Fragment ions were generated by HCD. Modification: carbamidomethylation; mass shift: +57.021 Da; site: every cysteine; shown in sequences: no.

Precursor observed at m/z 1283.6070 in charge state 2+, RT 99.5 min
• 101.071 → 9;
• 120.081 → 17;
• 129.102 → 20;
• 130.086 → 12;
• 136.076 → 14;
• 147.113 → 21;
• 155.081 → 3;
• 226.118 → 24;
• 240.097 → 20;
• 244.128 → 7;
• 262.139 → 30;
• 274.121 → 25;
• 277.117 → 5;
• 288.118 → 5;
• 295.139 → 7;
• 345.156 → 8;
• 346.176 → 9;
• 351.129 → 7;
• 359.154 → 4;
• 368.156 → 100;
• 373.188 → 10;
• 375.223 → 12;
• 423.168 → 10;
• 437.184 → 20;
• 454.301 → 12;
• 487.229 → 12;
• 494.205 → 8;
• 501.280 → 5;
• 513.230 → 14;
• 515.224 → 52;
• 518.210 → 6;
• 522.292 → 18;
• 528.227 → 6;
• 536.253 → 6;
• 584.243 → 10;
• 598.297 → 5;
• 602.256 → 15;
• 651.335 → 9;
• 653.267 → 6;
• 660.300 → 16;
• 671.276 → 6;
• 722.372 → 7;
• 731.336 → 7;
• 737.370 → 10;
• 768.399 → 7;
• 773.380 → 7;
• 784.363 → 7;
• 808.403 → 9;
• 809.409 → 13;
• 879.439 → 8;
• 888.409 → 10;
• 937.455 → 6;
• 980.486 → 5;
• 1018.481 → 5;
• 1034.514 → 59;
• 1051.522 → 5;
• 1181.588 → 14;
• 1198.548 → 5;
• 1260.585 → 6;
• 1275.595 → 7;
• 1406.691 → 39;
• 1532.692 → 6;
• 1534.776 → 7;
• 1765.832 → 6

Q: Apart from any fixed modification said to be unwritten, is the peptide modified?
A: Modified: yes (cyclisation to pyroglutamate on the N-terminus).

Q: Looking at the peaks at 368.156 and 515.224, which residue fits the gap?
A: Gap 147.068: phenylalanine (F), residue mass 147.068.

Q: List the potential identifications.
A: (pyro)-QQQFSSLDDKPQFPGASAEFIDK 0.99

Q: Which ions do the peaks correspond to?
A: 101.071 immonium Q, 120.081 immonium F, 129.102 y1-H2O, 130.086 y1-NH3, 147.113 y1, 155.081 internal PG, 226.118 internal PQ, 240.097 b2, 244.128 y2-H2O, 262.139 y2, 277.117 internal EF, 288.118 internal SAE, 351.129 b3-NH3, 359.154 internal DDK, 368.156 b3, 373.188 internal PQF, 375.223 y3, 487.229 a4, 501.280 internal KPQF, 513.230 internal PGASAE, 515.224 b4, 522.292 y4, 584.243 b5-H2O, 598.297 internal PQFPGA, 602.256 b5, 651.335 y5, 671.276 b6-H2O, 722.372 y6, 784.363 b7-H2O, 809.409 y7, 937.455 y9, 1034.514 y10, 1181.588 y11, 1406.691 y13, 1532.692 b13, 1534.776 y14

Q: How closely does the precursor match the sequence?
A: The calculated m/z is 1283.6085, so the error is -1.1 ppm.